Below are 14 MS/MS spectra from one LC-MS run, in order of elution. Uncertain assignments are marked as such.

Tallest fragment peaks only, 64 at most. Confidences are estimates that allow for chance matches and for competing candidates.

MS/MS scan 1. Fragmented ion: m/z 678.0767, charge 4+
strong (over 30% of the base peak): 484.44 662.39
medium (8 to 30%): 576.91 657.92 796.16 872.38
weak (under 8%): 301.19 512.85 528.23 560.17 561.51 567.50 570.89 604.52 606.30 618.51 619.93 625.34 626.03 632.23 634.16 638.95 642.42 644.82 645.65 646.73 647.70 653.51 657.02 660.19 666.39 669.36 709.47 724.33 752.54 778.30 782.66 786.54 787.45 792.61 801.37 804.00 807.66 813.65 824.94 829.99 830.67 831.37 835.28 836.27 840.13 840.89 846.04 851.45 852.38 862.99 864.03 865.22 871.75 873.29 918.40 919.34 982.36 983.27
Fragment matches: -
What it could be: unidentified

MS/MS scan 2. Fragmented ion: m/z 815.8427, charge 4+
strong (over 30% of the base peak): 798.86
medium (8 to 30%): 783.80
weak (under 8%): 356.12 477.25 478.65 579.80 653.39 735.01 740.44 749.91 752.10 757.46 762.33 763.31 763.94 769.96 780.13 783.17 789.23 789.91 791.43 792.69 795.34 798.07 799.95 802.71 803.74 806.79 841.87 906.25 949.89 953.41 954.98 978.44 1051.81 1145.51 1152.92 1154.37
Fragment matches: y10 = 953.41, y10++ = 477.25, y16++ = 769.96, y18++ = 841.87, y21++ = 978.44, y22++ = 1051.81, b8++ = 579.80, b9++ = 653.39, b20++ = 1154.37, b20-H2O++ = 1145.51
What it could be:
1. (+229.16)-HC(+57.02)DSINSDFGSESGGC(+57.02)GDSSPGPSASQGPR plus a sodium ion in place of a proton (+21.982 Da), site not determined (40%)

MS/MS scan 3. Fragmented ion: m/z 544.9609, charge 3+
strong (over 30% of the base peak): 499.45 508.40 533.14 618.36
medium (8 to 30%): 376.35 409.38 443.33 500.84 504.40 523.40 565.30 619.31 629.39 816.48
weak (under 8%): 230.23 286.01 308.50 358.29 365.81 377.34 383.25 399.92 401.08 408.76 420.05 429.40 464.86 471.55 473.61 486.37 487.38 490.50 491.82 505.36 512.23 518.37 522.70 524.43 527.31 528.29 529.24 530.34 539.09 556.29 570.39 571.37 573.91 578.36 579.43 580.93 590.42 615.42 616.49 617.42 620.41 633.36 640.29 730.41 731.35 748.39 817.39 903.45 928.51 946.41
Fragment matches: y1 = 376.35, y2 = 504.40, y3 = 633.36, y4 = 748.39, y5++ = 409.38, y7++ = 508.40, b4 = 618.36, b6 = 816.48, b7++ = 443.33, b8++ = 500.84, b10++ = 629.39, y2-H2O = 486.37, y3-H2O = 615.42, y4-H2O = 730.41, y7-H2O++ = 499.45, b9++ or y8++ = 565.30, y1 isotope = 377.34, y3-H2O isotope = 616.49, b4 isotope = 619.31, y4-H2O isotope = 731.35
What it could be:
1. (+229.16)-SMGLPTS(-18.01)DEQK(+229.16) (65%)
2. (+229.16)-SMGLPTSD(-18.01)EQK(+229.16) (25%)

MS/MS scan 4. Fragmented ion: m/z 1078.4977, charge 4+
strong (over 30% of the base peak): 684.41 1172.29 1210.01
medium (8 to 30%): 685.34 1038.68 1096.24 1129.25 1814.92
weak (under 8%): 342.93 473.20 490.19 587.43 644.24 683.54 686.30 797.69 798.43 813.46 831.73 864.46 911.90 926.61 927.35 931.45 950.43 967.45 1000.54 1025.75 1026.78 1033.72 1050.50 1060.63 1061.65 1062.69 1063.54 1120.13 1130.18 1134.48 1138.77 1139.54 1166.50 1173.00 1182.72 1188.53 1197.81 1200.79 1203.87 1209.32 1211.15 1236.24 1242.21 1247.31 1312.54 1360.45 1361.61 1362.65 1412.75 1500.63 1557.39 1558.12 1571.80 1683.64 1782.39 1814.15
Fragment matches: y3 = 587.43, y4 = 684.41, y4++ = 342.93, y5 = 797.69, y6 = 926.61, y7 = 1025.75, y9 = 1197.81, y19++ = 1200.79, b7 = 931.45, b20++ = 1138.77, b27++ = 1557.39, b27+++ = 1038.68, b29+++ = 1096.24, b30+++ = 1129.25, b31+++ = 1172.29, b32++ = 1814.15, b32+++ = 1210.01, y18-H2O++ = 1134.48, b6-H2O = 798.43, y4 isotope = 685.34, y7 isotope = 1026.78
What it could be:
1. (+229.16)-NGENTAN(+0.98)GEENGAHTIANNHTDM(+15.99)MEVDGDVEIPPNK(+229.16) via the M+1 peak (65%)
2. (+229.16)-NGENTANGEEN(+0.98)GAHTIANNHTDM(+15.99)MEVDGDVEIPPNK(+229.16) via the M+1 peak (15%)
3. (+229.16)-N(+0.98)GENTANGEENGAHTIANNHTDM(+15.99)MEVDGDVEIPPNK(+229.16) via the M+1 peak (5%)

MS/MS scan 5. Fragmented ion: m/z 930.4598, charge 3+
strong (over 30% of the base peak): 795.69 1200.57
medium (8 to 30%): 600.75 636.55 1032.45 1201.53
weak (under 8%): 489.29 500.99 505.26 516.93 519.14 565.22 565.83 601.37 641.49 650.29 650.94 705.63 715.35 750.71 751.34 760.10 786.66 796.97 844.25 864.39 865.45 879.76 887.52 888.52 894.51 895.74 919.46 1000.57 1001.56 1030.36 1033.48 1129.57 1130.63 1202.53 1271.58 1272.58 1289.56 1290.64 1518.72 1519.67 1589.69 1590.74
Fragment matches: y2 = 505.26, y5 = 864.39, y7 = 1032.45, y7++ = 516.93, y9 = 1200.57, y9++ = 600.75, y10++ = 636.55, b3 = 489.29, b5 = 715.35, b7 = 887.52, b8 = 1000.57, b9 = 1129.57, b10 = 1289.56, b12 = 1518.72, b12++ = 760.10, b13 = 1589.69, b13++ = 795.69, y5 isotope = 865.45, b7 isotope = 888.52, b8 isotope = 1001.56, y7 isotope = 1033.48, b9 isotope = 1130.63, y9 isotope = 1201.53, b10 isotope = 1290.64
What it could be:
1. (+229.16)-STAPETAIEC(+57.02)TQAPAPAS(+27.99)EDEK(+229.16) (85%)

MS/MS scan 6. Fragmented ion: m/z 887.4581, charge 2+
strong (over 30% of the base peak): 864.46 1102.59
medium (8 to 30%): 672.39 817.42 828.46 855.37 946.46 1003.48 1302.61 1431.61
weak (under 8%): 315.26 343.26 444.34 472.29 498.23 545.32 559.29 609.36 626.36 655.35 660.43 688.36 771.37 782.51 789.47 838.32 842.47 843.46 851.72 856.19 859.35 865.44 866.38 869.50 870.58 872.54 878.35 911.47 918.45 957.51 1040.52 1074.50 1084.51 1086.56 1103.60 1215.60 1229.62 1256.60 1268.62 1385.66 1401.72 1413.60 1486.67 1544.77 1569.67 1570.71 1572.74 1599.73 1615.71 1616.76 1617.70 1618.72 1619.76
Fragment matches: y6 = 672.39, y7 = 771.37, y8 = 828.46, y9 = 957.51, y10 = 1086.56, y11 = 1215.60, y12 = 1302.61, y13 = 1431.61, b1 = 343.26, b2 = 472.29, b3 = 559.29, b4 = 688.36, b5 = 817.42, b6 = 946.46, b7 = 1003.48, b8 = 1102.59, b12 = 1486.67, b13 = 1599.73, y6-NH3 = 655.35, a2 = 444.34, a8 = 1074.50, b8 isotope = 1103.60
What it could be:
1. (+229.16)-LESEEEGVPST(+27.99)AIR (45%)
2. (+229.16)-LESEEEGVPS(+27.99)TAIR (40%)

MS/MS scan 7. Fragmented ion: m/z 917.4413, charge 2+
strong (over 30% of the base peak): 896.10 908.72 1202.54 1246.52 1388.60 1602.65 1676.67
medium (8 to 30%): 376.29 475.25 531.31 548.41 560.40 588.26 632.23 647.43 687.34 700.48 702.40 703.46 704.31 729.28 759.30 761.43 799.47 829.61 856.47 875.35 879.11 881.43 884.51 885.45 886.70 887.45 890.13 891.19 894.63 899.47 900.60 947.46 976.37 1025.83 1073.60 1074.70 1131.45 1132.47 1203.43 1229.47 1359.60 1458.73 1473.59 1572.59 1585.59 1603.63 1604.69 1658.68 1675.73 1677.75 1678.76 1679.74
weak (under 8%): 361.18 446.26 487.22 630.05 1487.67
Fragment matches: y4 = 446.26, y6 = 632.23, y7 = 761.43, y8 = 947.46, y10 = 1132.47, y11 = 1246.52, y12 = 1359.60, y13 = 1473.59, b1 = 361.18, b2 = 475.25, b3 = 588.26, b4 = 702.40, b5 = 759.30, b6 = 887.45, b7 = 1073.60, b8 = 1202.54, b10 = 1388.60, b11 = 1487.67, b12 = 1602.65, y11-NH3 = 1229.47, b12-NH3 = 1585.59, a3 = 560.40, p-H2O++ = 908.72, b7 isotope = 1074.70, b8 isotope = 1203.43, b12 isotope = 1603.63
What it could be:
1. (+229.16)-MNINGQWEGEVN(+0.98)GR (99%)

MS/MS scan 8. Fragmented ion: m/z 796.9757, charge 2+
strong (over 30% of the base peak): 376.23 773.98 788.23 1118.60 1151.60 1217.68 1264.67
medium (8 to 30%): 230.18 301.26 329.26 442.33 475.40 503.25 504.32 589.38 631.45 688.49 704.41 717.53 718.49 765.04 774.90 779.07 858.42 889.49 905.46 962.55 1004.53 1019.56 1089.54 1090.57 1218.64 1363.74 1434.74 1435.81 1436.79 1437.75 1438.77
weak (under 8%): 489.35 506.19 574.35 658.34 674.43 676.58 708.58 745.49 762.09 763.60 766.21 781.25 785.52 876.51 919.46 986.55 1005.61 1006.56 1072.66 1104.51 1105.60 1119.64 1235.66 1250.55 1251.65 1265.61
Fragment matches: y1 = 376.23, y2 = 475.40, y3 = 574.35, y4 = 631.45, y5 = 688.49, y7 = 889.49, y8 = 1004.53, y8++ = 503.25, y9 = 1151.60, y10 = 1264.67, b1 = 329.26, b2 = 442.33, b3 = 589.38, b4 = 704.41, b6 = 905.46, b7 = 962.55, b8 = 1019.56, b9 = 1118.60, b10 = 1217.68, y6-NH3 = 785.52, y8-H2O = 986.55, a1 = 301.26, a9 = 1090.57, p-H2O++ = 788.23, y8 isotope = 1005.61, b9 isotope = 1119.64, b10 isotope = 1218.64, y10 isotope = 1265.61
What it could be:
1. (+229.16)-VLFS(+27.99)SNGGVVK(+229.16) (70%)
2. (+229.16)-VLFSS(+27.99)NGGVVK(+229.16) (15%)

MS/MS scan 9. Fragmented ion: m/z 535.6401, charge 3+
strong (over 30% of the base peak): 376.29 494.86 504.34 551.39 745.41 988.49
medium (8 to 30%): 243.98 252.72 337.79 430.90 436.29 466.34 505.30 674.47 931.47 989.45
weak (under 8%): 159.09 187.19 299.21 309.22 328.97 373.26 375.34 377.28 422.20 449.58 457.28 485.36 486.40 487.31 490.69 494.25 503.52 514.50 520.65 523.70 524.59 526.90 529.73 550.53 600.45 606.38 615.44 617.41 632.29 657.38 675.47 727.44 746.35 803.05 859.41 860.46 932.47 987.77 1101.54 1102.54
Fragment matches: y1 = 376.29, y2 = 504.34, y2++ = 252.72, y3 = 617.41, y3++ = 309.22, y4 = 674.47, y4++ = 337.79, y5++ = 430.90, b4 = 632.29, b5 = 745.41, b5++ = 373.26, b6 = 931.47, b6++ = 466.34, b7 = 988.49, b7++ = 494.86, b8 = 1101.54, b8++ = 551.39, b9++ = 615.44, y4-NH3 = 657.38, imm(W) = 159.09, y1 isotope = 377.28, y2 isotope = 505.30, y4 isotope = 675.47, b5 isotope = 746.35, b6 isotope = 932.47, b7 isotope = 989.45, b8 isotope = 1102.54
What it could be:
1. (+229.16)-S(+27.99)ADTLWGIQK(+229.16) (45%)
2. (+229.16)-SADT(+27.99)LWGIQK(+229.16) (45%)

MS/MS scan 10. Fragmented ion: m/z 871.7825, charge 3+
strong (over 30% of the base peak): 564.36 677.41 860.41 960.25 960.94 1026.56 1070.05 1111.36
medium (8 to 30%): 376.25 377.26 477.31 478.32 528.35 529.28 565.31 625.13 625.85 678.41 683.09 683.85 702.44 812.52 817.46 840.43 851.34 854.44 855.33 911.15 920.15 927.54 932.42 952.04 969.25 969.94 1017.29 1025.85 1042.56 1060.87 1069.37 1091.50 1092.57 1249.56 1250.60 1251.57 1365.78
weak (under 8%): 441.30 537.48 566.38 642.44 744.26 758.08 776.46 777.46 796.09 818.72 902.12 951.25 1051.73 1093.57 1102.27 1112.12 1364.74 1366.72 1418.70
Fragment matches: y1 = 376.25, y2 = 477.31, y3 = 564.36, y4 = 677.41, y5 = 776.46, y11 = 1364.74, y11++ = 683.09, y16++ = 927.54, y18++ = 1042.56, b9 = 1091.50, b11 = 1249.56, b11++ = 625.13, b18++ = 969.25, b19++ = 1025.85, y10-NH3 = 1250.60, y14-H2O++ = 817.46, b3-H2O = 441.30, b14-H2O++ = 758.08, b18-H2O++ = 960.25, y1 isotope = 377.26, y2 isotope = 478.32, y3 isotope = 565.31, y10-NH3 isotope = 1251.57
What it could be:
1. (+229.16)-AASADS(+27.99)TTEGTPADGFTVLSTK(+229.16) (20%)
2. (+229.16)-AAS(+27.99)ADSTTEGTPADGFTVLSTK(+229.16) (5%)

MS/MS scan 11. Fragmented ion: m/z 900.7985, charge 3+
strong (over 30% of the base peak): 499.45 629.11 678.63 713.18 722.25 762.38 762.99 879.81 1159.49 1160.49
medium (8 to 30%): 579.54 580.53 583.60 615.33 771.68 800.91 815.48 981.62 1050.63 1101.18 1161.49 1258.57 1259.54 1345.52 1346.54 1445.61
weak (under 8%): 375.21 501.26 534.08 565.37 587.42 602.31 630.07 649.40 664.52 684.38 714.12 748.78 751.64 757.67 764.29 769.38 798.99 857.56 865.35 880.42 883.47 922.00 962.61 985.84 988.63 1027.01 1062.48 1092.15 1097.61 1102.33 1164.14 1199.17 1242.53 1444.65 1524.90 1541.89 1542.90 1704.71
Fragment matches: -
What it could be: no peptide assigned

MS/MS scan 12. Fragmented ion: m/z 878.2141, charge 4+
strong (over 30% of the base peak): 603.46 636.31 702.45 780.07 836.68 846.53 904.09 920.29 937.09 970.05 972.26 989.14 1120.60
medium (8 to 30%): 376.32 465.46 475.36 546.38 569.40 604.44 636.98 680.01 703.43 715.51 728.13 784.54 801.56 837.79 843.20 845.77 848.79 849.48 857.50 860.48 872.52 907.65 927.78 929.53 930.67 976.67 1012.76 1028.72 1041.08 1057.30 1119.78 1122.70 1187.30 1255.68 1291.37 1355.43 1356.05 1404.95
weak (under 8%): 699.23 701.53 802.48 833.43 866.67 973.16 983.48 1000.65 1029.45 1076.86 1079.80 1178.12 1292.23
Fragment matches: y1 = 376.32, y2 = 475.36, y3 = 546.38, y4 = 603.46, y5 = 702.45, y6 = 801.56, y7 = 872.52, y8 = 1000.65, y9++ = 569.40, y12++ = 728.13, y16++ = 920.29, y17++ = 976.67, y18++ = 1041.08, y19++ = 1076.86, y24++ = 1291.37, b6 = 929.53, b6++ = 465.46, b10++ = 636.31, b11++ = 680.01, b12++ = 715.51, b13++ = 780.07, b14++ = 836.68, b16++ = 907.65, b17++ = 972.26, b18++ = 1028.72, b19++ = 1057.30, b20++ = 1122.70, b21++ = 1187.30, b22++ = 1255.68, b24++ = 1355.43, b24+++ = 904.09, b25++ = 1404.95, b25+++ = 937.09, b26+++ = 970.05, b27+++ = 989.14, b28+++ = 1012.76, y6-NH3 or y13++ = 784.54, y4 isotope = 604.44, y5 isotope = 703.43, y6 isotope = 802.48
What it could be:
1. (+229.16)-RLEAS(+27.99)DGGLDSAELAAELGMEHQAVVGAVK(+229.16) (75%)

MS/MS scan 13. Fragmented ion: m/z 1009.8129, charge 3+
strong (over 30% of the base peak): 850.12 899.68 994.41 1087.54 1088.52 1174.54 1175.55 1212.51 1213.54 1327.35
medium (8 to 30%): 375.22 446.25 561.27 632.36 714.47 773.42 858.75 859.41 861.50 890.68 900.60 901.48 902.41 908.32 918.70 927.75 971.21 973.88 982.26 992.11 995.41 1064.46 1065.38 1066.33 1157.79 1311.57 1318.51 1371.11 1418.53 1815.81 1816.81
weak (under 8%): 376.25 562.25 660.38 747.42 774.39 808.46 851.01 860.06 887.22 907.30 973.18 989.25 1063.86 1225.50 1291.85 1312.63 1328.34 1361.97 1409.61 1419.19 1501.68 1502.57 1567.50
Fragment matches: y3 = 375.22, y4 = 446.25, y5 = 561.27, y6 = 632.36, y7 = 747.42, y8 = 907.30, y9 = 994.41, y10 = 1065.38, y11 = 1212.51, y12 = 1311.57, y17++ = 927.75, y18++ = 971.21, y19++ = 1064.46, b4 = 660.38, b5 = 773.42, b6 = 901.48, b7 = 1087.54, b8 = 1174.54, b11 = 1501.68, b12++ = 808.46, b13++ = 859.41, b14 = 1815.81, b14++ = 908.32, b15++ = 982.26, b21++ = 1291.85, b22++ = 1327.35, b23++ = 1371.11, b13-H2O++ = 850.12, b14-H2O++ = 899.68, b15-H2O++ = 973.18, y5 isotope = 562.25, b5 isotope = 774.39, b6 isotope = 902.41, y9 isotope = 995.41, y10 isotope = 1066.33, b7 isotope = 1088.52, b8 isotope = 1175.55, y11 isotope = 1213.54, y12 isotope = 1312.63, b11 isotope = 1502.57, b14 isotope = 1816.81
What it could be:
1. (+229.16)-SVEDLQWSPTENTVFASC(+57.02)S(+27.99)ADASIR (85%)

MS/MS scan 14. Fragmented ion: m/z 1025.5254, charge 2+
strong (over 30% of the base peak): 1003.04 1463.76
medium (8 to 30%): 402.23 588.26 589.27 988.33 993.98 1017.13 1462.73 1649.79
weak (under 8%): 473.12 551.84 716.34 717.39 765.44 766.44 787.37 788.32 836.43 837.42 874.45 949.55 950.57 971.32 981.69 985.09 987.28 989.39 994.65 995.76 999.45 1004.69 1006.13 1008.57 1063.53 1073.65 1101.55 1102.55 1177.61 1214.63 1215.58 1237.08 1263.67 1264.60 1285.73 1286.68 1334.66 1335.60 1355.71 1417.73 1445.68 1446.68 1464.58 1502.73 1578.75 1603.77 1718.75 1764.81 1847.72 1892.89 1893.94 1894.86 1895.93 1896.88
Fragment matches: y7 = 765.44, y8 = 836.43, y9 = 949.55, y12 = 1263.67, y13 = 1334.66, y14 = 1462.73, b2 = 402.23, b3 = 473.12, b4 = 588.26, b5 = 716.34, b6 = 787.37, b7 = 874.45, b8 = 988.33, b9 = 1101.55, b10 = 1214.63, b11 = 1285.73, y14-NH3 = 1445.68, b8-NH3 = 971.32, b12-NH3 = 1355.71, b13-NH3 = 1502.73, b4 isotope = 589.27, b5 isotope = 717.39, b8 isotope = 989.39, b11 isotope = 1286.68, y14-NH3 isotope = 1446.68
What it could be:
1. (+229.16)-GDADQASNILASFGLS(+27.99)AR (70%)
2. (+229.16)-GDADQASNILAS(+27.99)FGLSAR (10%)

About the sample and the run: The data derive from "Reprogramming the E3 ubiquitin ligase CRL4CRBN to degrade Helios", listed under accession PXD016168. The sample was prepared from Homo sapiens. The sample: run type: fraction series; strain: Jurkat; material: cells; health: T-cell acute lymphoblastic leukemia cell line; time: 4 hours; tmt channels: vehicle (DMSO) x3, ALV1 1 µM, ALV2 1 µM; fraction: 2. The proteins underwent trypsin digestion. Fragmentation: CID; instrument: Orbitrap Fusion Lumos. Expect fragment mass errors of up to 0.5 m/z.